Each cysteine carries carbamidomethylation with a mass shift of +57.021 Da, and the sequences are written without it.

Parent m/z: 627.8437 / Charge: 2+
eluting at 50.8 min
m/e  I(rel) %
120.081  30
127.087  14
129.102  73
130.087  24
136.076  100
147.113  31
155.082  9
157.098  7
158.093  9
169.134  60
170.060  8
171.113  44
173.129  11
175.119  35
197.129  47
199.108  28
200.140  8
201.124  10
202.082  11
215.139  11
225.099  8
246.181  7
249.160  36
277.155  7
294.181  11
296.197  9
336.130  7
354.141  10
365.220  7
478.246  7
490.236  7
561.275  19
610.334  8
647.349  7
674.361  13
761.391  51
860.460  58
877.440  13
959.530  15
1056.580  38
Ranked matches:
* [Delta:H(2)C(2)]-TAPVVSIANSNR (prob. 0.80)
Neutral mass: 1253.673 Da
Labelled peaks: 175.119 [y1], 490.236 [y4], 561.275 [y5], 674.361 [y6], 761.391 [y7], 860.460 [y8], 959.530 [y9], 1056.580 [y10], 199.108 [b2], 158.093 [y1-NH3], 171.113 [a2], 296.197 [int(PVV)]

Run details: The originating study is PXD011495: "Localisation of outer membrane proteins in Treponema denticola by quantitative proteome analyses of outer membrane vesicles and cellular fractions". The origin of the sample is Treponema denticola ATCC 35405. Sample details: strain: ATCC 35405. Protease: trypsin. Run on Q Exactive, fragmented with HCD.